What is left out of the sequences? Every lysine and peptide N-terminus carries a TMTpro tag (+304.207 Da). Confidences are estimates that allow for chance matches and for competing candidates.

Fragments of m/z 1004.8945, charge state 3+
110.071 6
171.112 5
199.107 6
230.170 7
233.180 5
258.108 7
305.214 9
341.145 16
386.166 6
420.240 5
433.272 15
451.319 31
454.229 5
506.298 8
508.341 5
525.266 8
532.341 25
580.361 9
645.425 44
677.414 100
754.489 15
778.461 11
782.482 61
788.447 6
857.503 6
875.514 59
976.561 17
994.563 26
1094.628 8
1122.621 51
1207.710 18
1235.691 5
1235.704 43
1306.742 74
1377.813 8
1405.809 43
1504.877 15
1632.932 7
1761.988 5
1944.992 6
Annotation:
mz,ion
451.319,y1
580.361,y2
677.414,y3
778.461,y4
875.514,y5
976.561,y6
433.272,b1
532.341,b2
645.425,b3
782.482,b4
994.563,b6
1122.621,b7
1235.704,b8
1306.742,b9
1405.809,b10
1504.877,b11
1632.932,b12
1761.988,b13
857.503,y5-H2O
754.489,a4
1094.628,a7
1207.710,a8
1377.813,a10
171.112,internal AV
199.107,internal TP
258.108,internal QE
341.145,internal PN(+0.98)Q
386.166,internal QEQ
454.229,internal PN(+0.98)QI
525.266,internal PN(+0.98)QIA
110.071,imm H
305.214,tag ion
Peptide matches: {"QVIHPN(+0.98)QIAVVQEQFTPTPEK": "95%"}
Elemental formula: C124[13C]14H220N30[15N]4O40; Mass error: +1.3 ppm; Matched intensity: 94%; Bonds covered: 18 of 20; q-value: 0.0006; From protein: Citramalyl-CoA lyase, mitochondrial (Clybl, Q8R4N0); Location: 268-288

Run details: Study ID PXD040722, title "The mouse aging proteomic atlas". Species of origin: Mus musculus. Sample details: strain: C57BL/6J; genotype: wild type; mixed in run: ages 6, 15, 24 and 30 months. Protein digestion was performed with trypsin. Acquisition was done on Orbitrap Fusion Lumos.